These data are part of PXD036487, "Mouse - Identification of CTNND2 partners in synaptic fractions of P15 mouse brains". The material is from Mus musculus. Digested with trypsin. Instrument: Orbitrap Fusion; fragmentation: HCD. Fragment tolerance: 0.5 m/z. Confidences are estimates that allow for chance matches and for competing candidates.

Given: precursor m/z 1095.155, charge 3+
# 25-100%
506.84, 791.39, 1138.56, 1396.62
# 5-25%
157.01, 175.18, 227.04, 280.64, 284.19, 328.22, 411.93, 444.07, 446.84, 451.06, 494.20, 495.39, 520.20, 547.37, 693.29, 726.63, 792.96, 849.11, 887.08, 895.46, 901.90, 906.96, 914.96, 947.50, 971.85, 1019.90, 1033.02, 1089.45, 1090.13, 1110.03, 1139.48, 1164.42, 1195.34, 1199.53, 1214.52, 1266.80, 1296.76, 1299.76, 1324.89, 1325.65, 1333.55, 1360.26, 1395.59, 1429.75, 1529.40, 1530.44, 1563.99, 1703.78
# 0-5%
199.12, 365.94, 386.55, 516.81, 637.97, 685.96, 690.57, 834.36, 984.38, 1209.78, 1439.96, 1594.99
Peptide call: PEGPIAAQMLSFVMDDPDFESDESDTQRR
Reliability: highly likely
Other candidates: n/a
PTMs: none
Chemical formula: C138H211N37O52S2
Calculated monoisotopic mass: 3282.4445 Da
Share of listed intensity explained: 48%
Protein: Rab-like protein 6 (Rabl6, Q5U3K5)
Taxon: Mus musculus
Observed mass: 3282.443 Da
Peptide ends: one end was not made by the enzyme
Assignments:
| m/z | ion |
|---|---|
| 157.01 | y1-H2O+ |
| 175.18 | y1+ |
| 199.12 | a2+ |
| 227.04 | b2+ |
| 280.64 | y4++ |
| 284.19 | b3+ |
| 494.20 | b5+ |
| 547.37 | b6-H2O+ or y9++ |
| 791.39 | y13++ |
| 849.11 | y14++ |
| 895.46 | b9+ |
| 971.85 | y16++ |
| 1019.90 | y27+++ |
| 1089.45 | p-H2O+++ |
| 1138.56 | y19++ |
| 1195.34 | y20++ |
| 1324.89 | y22++ |
| 1360.26 | y23++ |
| 1395.59 | y24++ |
| 1529.40 | y27++ |